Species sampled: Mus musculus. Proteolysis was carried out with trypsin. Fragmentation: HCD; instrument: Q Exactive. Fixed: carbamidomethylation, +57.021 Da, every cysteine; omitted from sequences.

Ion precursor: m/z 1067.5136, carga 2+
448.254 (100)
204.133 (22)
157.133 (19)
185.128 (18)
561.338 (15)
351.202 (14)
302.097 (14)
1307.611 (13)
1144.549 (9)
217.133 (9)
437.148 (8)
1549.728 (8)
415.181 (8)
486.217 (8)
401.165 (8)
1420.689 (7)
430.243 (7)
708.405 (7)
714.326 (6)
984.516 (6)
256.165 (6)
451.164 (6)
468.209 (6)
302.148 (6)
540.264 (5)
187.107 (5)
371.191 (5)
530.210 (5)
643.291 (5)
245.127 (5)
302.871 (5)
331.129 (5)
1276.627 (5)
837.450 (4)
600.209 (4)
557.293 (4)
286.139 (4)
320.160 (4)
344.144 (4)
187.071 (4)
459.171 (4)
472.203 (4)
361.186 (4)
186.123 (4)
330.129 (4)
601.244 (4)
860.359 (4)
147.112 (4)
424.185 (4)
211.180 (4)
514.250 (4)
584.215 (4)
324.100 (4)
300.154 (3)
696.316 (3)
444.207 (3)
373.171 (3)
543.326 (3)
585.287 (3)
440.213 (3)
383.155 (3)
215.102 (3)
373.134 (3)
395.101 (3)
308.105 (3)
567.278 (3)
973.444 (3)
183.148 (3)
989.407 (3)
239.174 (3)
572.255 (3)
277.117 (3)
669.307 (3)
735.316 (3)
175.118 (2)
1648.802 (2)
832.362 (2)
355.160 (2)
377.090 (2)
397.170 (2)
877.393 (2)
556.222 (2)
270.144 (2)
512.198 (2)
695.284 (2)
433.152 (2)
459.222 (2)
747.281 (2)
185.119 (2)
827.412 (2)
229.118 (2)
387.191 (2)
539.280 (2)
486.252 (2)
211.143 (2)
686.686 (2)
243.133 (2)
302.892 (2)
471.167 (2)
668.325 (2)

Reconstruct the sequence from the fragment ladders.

A precursor at m/z 1067.5136 with charge 2+ means a neutral mass of 2133.013 Da.

Series: y; read from: C-terminus; start: water plus a proton (19.018):
y1 147.112: +128.094 = K
y2 204.133: +57.021 = G
y3 351.202: +147.069 = F
y4 448.254: +97.052 = P
y5 561.338: +113.084 = L/I
y6 708.405: +147.067 = F
y7 837.450: +129.045 = a gap consistent with E
y8 984.516: +147.066 = F
y9 1144.549: +160.033 = C(+57.02)
y10 1307.611: +163.062 = Y
y11 1420.689: +113.078 = L/I
y12 1549.728: +129.039 = E
y13 1648.802: +99.074 = V
The last y ion falls 485.22 short of MH+, which corresponds to an unassigned stretch

b ladder, read from the N-terminal end, beginning with a proton (1.007):
b2 185.128: +184.121 = possibly A + L/I (order not shown)
b3 256.165: +71.037 = A
b4 371.191: +115.026 = D
b5 486.217: +115.026 = D
b6 585.287: +99.070 = V
b7 714.326: +129.039 = E
b8 827.412: +113.086 = L/I

Reading, N- to C-terminus: [184.121]ADDVELYCF[129.045]FLPFGK (unresolved stretches are given as masses). Mass does not tell L from I, so L stands for either.

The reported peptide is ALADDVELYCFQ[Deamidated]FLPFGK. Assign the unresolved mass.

184.121 = AL (calculated 184.121)
129.045 = Q[Deamidated] (calculated 129.043)
Whole peptide: calculated 2133.013 Da, measured 2133.013.

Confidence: very strong
What each peak is: y4 at 448.254, y2 at 204.133, a2 at 157.133, b2 at 185.128, y5 at 561.338, y3 at 351.202, internal ADD at 302.097, y10 at 1307.611, y9 at 1144.549, internal PF-CO at 217.133, internal CFQ[Deamidated] at 437.148, y12 at 1549.728, internal LADD at 415.181, b5 at 486.217, internal ADDV at 401.165, y11 at 1420.689, y4-H2O at 430.243, y6 at 708.405, b7 at 714.326, y8 at 984.516, b3 at 256.165, b5-H2O at 468.209, internal PFG at 302.148, y2-NH3 at 187.107, b4 at 371.191, internal PF at 245.127, y7 at 837.450, internal YCFQ[Deamidated] at 600.209, a6 at 557.293, internal DVE at 344.144, internal AD at 187.071, internal DDVE at 459.171, y2-H2O at 186.123, internal DDV at 330.129, y1 at 147.112, internal FQ[Deamidated]F at 424.185, internal CFQ[Deamidated]F at 584.215, internal YC at 324.100, internal LAD at 300.154, b7-H2O at 696.316, b6 at 585.287, internal DV at 215.102, internal CF at 308.105, b6-H2O at 567.278, internal LP-CO at 183.148, internal FQ[Deamidated] at 277.117, y13 at 1648.802, b8 at 827.412, internal VE at 229.118, internal LP at 211.143, internal EL at 243.133, internal YCF at 471.167